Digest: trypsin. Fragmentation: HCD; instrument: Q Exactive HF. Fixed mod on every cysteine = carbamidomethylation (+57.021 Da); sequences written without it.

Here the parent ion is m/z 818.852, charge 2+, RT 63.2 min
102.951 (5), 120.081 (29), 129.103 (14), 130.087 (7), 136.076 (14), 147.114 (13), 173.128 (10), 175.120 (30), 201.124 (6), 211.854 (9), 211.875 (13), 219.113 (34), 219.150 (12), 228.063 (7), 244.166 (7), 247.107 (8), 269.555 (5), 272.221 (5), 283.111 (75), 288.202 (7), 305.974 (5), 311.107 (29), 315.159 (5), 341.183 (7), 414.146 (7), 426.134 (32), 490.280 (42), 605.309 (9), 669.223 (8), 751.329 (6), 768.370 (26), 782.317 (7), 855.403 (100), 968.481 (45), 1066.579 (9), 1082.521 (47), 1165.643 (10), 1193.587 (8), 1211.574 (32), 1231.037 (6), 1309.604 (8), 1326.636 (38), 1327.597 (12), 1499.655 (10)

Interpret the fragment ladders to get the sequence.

Charge 2+ and m/z 818.852 put the neutral mass of the precursor at 1635.689 Da.

The y ions, taken from the C-terminus, build up from water plus a proton (19.018):
y1 175.120: +156.102 = R
y2 288.202: +113.082 = L/I
y4 490.280: +202.078 = a gap that fits A + M, or D + S, or T + T (order open)
y5 605.309: +115.029 = D
y6 768.370: +163.061 = Y
y7 855.403: +87.033 = S
y8 968.481: +113.078 = L/I
y9 1082.521: +114.040 = N
y10 1211.574: +129.053 = E
Interval from the last y ion to the full peptide (MH+): 425.12 = a gap of unknown composition

b series, reading in from the N-terminus, initial value a proton (1.007):
b2 311.107: +310.100 = a gap that fits M(+15.99) + Y (order open)
b3 426.134: +115.027 = D
b5 669.223: +243.089 = a gap that fits D + Q, or E + N, or G + W (order open)

The steps fix <gap 310.100>DENLSYD<gap 202.078>LR, where a mass stands for residues that they leave open. Mass does not tell L from I, so L stands for either.

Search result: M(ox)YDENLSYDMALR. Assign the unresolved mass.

The gap of 310.100 is M(ox)Y, calculated 310.099.
The gap of 202.078 is MA, calculated 202.078.
The peptide's calculated mass is 1635.691 Da.

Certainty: almost certain, 99%
Assignments: 136.076 is imm Y | 173.128 is int. LS-CO | 175.120 is y1 | 201.124 is int. LS | 247.107 is b2-CH4SO | 283.111 is a2 | 288.202 is y2 | 311.107 is b2 | 426.134 is b3 | 490.280 is y4 | 605.309 is y5 | 669.223 is b5 | 768.370 is y6 | 855.403 is y7 | 968.481 is y8 | 1082.521 is y9 | 1211.574 is y10